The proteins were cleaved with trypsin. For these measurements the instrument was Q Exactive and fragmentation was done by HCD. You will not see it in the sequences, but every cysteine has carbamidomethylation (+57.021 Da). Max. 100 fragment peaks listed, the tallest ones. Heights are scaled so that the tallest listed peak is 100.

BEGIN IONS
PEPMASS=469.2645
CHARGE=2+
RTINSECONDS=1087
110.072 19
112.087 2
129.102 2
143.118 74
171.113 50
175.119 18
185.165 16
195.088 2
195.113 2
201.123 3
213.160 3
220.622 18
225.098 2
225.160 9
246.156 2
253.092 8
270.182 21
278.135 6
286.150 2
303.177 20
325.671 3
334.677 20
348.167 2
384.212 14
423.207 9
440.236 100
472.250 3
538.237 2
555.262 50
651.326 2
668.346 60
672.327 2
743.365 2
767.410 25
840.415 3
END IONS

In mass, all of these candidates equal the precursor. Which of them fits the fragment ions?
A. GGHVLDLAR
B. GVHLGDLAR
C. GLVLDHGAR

Option C.

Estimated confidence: 0.99
Assignments:
440.236: y4
143.118: a2
668.346: y6
171.113: b2
555.262: y5
767.410: y7
270.182: b3
334.677: y6++
303.177: y3
110.072: imm. H
220.622: y4++
175.119: y1
185.165: LV-CO internal
384.212: y7++
423.207: y4-NH3
253.092: DH internal
278.135: y5++
213.160: LV internal
325.671: y6-H2O++
225.098: DH-CO internal
651.326: y6-NH3
538.237: y5-NH3
112.087: imm. R-NH3
195.088: HG internal
286.150: y3-NH3
246.156: y2